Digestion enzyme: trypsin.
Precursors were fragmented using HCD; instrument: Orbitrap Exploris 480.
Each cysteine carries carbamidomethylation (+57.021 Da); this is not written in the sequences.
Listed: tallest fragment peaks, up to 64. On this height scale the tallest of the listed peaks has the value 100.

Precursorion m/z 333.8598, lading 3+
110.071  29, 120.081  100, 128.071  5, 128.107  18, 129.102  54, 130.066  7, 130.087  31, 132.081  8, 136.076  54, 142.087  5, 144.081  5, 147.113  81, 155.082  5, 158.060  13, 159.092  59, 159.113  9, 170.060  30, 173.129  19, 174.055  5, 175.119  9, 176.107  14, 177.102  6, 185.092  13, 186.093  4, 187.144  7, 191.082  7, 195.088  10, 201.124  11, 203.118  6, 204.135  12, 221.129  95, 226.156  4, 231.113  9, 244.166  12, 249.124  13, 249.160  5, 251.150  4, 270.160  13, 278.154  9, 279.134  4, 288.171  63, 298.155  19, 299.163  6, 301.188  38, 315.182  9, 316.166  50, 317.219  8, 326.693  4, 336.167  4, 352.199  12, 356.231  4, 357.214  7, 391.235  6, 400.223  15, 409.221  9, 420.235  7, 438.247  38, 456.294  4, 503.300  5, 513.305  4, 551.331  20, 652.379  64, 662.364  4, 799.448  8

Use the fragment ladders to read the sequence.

Precursor: m/z 333.8598; charge: 3+; neutral mass: 998.558 Da.

y series (read from the C-terminus; start 19.018, water plus a proton):
y1 147.113: +128.095 = K
y2 244.166: +97.053 = P
y3 301.188: +57.022 = G
y4 438.247: +137.059 = H
y5 551.331: +113.084 = L/I
y6 652.379: +101.048 = T
y7 799.448: +147.069 = F
From the last y ion to the whole peptide (MH+): 200.12 = a gap consistent with L/I + S, or T + V

Putting the steps together: (200.12 Da)FTLHGPK. This is not a full sequence. L stands for leucine or isoleucine, which have the same mass.

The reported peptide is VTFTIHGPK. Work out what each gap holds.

VT accounts for the 200.12 gap (calc. 200.116).
Calculated mass 998.555 Da; observed 998.558 Da.

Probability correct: 99%
Fragment assignments: imm(H) = 110.071, imm(F) = 120.081, y1-H2O = 129.102, y1-NH3 = 130.087, y1 = 147.113, a2 = 173.129, b2 = 201.124, y2-H2O = 226.156, y2 = 244.166, y3 = 301.188, y6²⁺ = 326.693, int TIH = 352.199, y7²⁺ = 400.223, int TIHG = 409.221, y4-H2O = 420.235, y4 = 438.247, y5 = 551.331, y6 = 652.379, y7 = 799.448